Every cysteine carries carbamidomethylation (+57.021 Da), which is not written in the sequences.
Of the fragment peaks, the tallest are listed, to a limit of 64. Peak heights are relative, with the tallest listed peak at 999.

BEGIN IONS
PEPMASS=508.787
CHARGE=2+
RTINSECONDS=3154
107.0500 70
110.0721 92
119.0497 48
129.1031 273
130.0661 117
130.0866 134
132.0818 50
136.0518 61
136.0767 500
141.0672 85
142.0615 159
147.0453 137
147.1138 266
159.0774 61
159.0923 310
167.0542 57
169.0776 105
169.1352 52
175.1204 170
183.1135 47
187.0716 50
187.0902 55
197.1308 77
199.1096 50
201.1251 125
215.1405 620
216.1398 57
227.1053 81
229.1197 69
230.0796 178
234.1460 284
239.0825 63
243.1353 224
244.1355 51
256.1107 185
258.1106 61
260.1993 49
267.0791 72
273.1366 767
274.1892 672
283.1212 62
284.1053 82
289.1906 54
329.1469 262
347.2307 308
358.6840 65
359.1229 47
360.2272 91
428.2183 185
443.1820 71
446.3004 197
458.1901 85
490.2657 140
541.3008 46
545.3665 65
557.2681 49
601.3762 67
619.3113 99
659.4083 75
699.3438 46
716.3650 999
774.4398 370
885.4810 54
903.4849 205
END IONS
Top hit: LEN(+0.98)NVVLSK
Probability: 0.90
Could also be: LENN(+0.98)VVLSK, probability 0.05
Positional isomers that this scan does not fully resolve.
Modifications: deamidation on N3; Intensity explained: 35%; Cleavages seen: 8 of 8; Observed mass: 1015.559 Da
What each peak is, taking the likeliest candidate: 129.1031 y1-H2O, 130.0866 y1-NH3, 147.1138 y1, 215.1405 a2, 234.1460 y2, 243.1353 b2, 329.1469 int N(+0.98)NV, 347.2307 y3, 359.1229 int EN(+0.98)N, 428.2183 int N(+0.98)NVV, 446.3004 y4, 458.1901 int EN(+0.98)NV, 545.3665 y5, 659.4083 y6, 774.4398 y7, 885.4810 y8-H2O, 903.4849 y8

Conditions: The biological material was derived from Bombyx mori. Conditions of this sample: material: whole animal; time: egg, freshly laid (white); stage: egg. The enzyme used for digestion was trypsin. Setup: Orbitrap Exploris 480, HCD.